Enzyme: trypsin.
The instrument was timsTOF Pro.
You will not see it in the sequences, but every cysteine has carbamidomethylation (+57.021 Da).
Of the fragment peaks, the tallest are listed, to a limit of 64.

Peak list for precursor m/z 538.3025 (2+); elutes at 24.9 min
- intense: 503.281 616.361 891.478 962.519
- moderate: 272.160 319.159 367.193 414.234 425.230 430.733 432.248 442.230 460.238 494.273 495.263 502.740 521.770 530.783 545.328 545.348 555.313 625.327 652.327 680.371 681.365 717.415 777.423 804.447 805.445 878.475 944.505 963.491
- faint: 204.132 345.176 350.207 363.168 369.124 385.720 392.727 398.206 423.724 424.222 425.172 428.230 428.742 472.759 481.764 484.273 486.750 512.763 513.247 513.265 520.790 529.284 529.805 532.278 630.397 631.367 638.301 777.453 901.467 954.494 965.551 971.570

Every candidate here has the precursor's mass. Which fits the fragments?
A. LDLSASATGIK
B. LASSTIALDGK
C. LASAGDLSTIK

B

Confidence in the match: confident
What each peak is: 204.132 y2+, 319.159 y3+, 432.248 y4+, 503.281 y5+, 616.361 y6+, 717.415 y7+, 804.447 y8+, 891.478 y9+, 962.519 y10+, 481.764 y10++, 272.160 b3+, 460.238 b5+, 414.234 y4-H2O+, 350.207 y7-H2O++, 944.505 y10-H2O+, 472.759 y10-H2O++, 442.230 b5-H2O+, 555.313 b6-H2O+